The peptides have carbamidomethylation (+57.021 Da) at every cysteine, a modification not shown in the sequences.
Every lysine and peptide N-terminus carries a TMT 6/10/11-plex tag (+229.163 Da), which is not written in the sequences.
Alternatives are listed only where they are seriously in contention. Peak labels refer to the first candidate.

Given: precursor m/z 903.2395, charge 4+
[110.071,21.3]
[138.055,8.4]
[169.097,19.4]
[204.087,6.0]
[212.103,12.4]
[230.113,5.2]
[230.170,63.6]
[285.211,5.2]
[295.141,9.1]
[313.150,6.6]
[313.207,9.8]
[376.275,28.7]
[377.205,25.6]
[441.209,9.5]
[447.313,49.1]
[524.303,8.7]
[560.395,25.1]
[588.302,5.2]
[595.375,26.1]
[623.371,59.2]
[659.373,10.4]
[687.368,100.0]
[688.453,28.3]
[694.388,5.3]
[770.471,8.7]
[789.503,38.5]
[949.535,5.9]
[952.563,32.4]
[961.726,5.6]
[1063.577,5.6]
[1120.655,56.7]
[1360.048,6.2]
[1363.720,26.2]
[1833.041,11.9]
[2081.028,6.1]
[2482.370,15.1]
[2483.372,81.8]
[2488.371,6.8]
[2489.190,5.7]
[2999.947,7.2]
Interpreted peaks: 376.275 = y1; 447.313 = y2; 560.395 = y3; 688.453 = y4; 789.503 = y5; 952.563 = y6; 1120.655 = y8; 2483.372 = y18; 377.205 = b1; 588.302 = b3; 687.368 = b4; 524.303 = b3-CH4SO; 623.371 = b4-CH4SO; 1063.577 = b8-CH4SO; 1833.041 = b13-CH4SO; 659.373 = a4; 169.097 = PA internal; 212.103 = PN internal; 230.113 = TQ internal; 295.141 = PNT-H2O internal; 313.150 = PNT internal; 441.209 = PNTQ internal; 110.071 = imm. H; 230.170 = intact tag
Match: M(+15.99)PNVPNTQPAIMKPTEEHPAYTQIAK, good, 90%
Modified residues: oxidation on M1
Elemental formula: C152[13C]12H264N37[15N]3O46S2
Mass error: -0.4 ppm
Protein's organism: Homo sapiens
Observed mass: 3608.929 Da

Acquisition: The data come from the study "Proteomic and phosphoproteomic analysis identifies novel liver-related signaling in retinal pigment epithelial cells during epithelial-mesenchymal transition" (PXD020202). The sample derives from Homo sapiens. Sample conditions: strain: hiPSC-derived retinal pigment epithelium (from IMR-90 fibroblast iPSCs); material: cells. The protease used was trypsin. The spectra were recorded on Q Exactive. Multiply charged fragments may be listed at their singly charged m/z, since the data were charge-deconvoluted.